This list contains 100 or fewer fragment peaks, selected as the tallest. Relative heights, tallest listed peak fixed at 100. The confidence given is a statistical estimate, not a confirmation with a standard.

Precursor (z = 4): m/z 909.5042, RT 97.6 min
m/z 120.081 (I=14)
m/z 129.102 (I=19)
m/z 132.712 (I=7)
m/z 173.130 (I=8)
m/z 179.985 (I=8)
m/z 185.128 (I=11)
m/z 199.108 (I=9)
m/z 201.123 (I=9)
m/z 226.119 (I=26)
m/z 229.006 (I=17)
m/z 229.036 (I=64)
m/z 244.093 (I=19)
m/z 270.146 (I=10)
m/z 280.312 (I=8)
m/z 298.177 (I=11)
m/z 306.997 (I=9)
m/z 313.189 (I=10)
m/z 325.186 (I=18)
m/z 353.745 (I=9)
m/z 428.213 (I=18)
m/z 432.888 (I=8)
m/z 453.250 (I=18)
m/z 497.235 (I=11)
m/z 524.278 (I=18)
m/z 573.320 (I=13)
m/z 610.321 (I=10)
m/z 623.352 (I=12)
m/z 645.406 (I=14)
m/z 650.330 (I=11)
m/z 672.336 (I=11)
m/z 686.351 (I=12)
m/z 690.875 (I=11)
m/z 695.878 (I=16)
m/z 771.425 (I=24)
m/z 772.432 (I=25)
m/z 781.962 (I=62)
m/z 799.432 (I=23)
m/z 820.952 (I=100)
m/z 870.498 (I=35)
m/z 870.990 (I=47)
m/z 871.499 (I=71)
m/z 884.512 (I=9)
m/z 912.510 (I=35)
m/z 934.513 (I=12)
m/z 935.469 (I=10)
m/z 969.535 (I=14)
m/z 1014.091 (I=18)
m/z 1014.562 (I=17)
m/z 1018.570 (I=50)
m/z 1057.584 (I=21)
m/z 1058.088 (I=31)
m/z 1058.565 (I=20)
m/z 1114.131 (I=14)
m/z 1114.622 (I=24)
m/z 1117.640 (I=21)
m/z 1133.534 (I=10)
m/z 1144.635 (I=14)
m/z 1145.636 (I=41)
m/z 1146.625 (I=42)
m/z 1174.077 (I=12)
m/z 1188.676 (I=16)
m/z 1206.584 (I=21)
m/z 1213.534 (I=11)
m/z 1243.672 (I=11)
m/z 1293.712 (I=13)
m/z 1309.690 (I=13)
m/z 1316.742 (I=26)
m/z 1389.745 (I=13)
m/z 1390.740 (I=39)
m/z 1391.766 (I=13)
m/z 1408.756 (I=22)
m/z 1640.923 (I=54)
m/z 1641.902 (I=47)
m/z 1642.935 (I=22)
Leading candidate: IKQDSNLIGPEGGVLSSTVVPQVQAVFPEGALTKR
Est. probability: 90%
Modified residues: none
Elemental formula: C161H268N44O51
Error: +4.0 ppm
Explained intensity: 49%
Bonds covered: 16 of 34
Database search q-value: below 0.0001
Taxon: Homo sapiens
Neutral mass: 3633.988 Da
Stretches of unproven order: I1-N6, P10-G13, S16-V19, Q22-V23, P28-E29, G30-R35
Peak identities: imm F at 120.081, int LS-CO at 173.130, int LS at 201.123, int PQ at 226.119, int QD at 244.093, int VPQ at 325.186, int PQVQ at 453.250, int PQVQAV at 623.352, y6 at 645.406, b6 at 686.351, b14-H2O^2 at 695.878, y14^2 at 772.432, b7 at 799.432, y15^2 at 820.952, y16^2 at 870.498, y8 at 871.499, b8 at 912.510, b9 at 969.535, y9 at 1018.570, y20^2 at 1057.584, y20^2 M+1 at 1058.088, y21^2 at 1114.131, y10 at 1117.640, y11 at 1188.676, b13 at 1309.690, y12 at 1316.742, b14-H2O at 1390.740, b14 at 1408.756, y15 at 1640.923
Probable second peptide in the scan: LAQDPFPLYPGEVLEK (2+, m/z 908.48): b2 at 185.128, b3 at 313.189, b4 at 428.213, b6 at 672.336, y7 at 771.425, y10 at 1144.635

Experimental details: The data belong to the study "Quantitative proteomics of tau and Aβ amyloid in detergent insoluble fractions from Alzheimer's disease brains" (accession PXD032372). The sample was obtained from Homo sapiens. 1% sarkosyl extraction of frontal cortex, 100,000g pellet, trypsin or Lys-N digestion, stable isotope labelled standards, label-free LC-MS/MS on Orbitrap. Conditions of this sample: material: frontal cortex; clinical group: Alzheimer's disease. Enzyme: trypsin. Mass spectrometer Orbitrap Eclipse, fragmentation HCD.